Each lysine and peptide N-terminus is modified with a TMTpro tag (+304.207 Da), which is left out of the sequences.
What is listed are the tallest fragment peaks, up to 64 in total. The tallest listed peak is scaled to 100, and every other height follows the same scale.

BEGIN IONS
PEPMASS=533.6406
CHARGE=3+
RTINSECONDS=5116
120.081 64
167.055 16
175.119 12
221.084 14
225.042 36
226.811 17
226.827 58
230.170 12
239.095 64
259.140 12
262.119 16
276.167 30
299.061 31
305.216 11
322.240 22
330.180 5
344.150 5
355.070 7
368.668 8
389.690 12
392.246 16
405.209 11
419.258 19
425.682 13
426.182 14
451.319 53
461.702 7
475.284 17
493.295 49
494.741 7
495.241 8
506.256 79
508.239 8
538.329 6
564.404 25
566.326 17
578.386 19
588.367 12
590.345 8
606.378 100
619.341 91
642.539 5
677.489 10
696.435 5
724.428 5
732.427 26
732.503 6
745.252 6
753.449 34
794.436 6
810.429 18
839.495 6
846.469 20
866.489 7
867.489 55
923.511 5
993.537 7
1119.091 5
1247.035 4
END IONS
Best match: STLFNIITETR (confidence 0.99)
Mods: only the fixed ones
Theoretical neutral mass: 1597.9000 Da
Precursor mass error: -0.0 ppm
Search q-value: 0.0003
Protein match: GTPase Der (engA, Q6MLR3)
Position in protein: 24-34
Stretches of unproven order: none
Explained peaks:
F immonium 120.081
y1 175.119
y2-NH3 259.140
int(FN) 262.119
y2 276.167
cleaved tag 305.216
b1 392.246
y3 405.209
b2-H2O 475.284
b2 493.295
y4 506.256
a3 578.386
b3-H2O 588.367
b3 606.378
y5 619.341
y6 732.427
b4 753.449
a5 839.495
y7 846.469
b5 867.489
y8 993.537
Likely interfering peptide: DLGYGLLLK, 3+, precursor 534.00. Ions: y1 451.319, y2 564.404, b3 590.345, y3 677.489, b5 810.429, b6 923.511

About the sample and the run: The sample was obtained from Bdellovibrio bacteriovorus HD100. The sample: strain: HD100 and K-12 MG1655; material: cell pellet; genotype: wild type; medium: Ca/HEPES buffer. Digest: trypsin. These spectra were measured on Orbitrap Fusion Lumos.